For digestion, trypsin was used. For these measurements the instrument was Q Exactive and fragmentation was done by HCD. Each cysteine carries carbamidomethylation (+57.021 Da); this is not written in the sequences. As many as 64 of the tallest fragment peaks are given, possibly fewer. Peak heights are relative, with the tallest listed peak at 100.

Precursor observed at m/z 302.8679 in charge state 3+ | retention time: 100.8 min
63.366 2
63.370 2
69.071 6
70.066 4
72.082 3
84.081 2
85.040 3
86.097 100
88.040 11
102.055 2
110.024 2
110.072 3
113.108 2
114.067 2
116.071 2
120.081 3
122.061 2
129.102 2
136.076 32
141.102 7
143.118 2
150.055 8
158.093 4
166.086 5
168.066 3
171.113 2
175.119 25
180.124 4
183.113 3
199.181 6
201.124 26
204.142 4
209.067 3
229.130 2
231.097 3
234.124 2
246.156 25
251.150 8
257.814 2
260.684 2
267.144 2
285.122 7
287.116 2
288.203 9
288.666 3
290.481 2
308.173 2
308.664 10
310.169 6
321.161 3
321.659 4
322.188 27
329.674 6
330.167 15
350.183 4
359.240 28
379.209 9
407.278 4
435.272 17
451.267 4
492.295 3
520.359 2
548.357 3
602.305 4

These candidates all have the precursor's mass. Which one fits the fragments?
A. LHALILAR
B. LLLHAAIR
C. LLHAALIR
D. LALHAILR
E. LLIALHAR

A = LHALILAR. How many b and y ions match? 8 for A, 5 for B, 3 for C, 3 for D and 2 for E.

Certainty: 0.99
Marked peaks: 86.10 -> Imm-L/I, 110.07 -> Imm-H, 158.09 -> y1-NH3, 175.12 -> y1, 180.12 -> y3++, 229.13 -> y2-NH3, 246.16 -> y2, 251.15 -> b2, 322.19 -> b3, 359.24 -> y3, 407.28 -> a4, 435.27 -> b4, 520.36 -> a5, 548.36 -> b5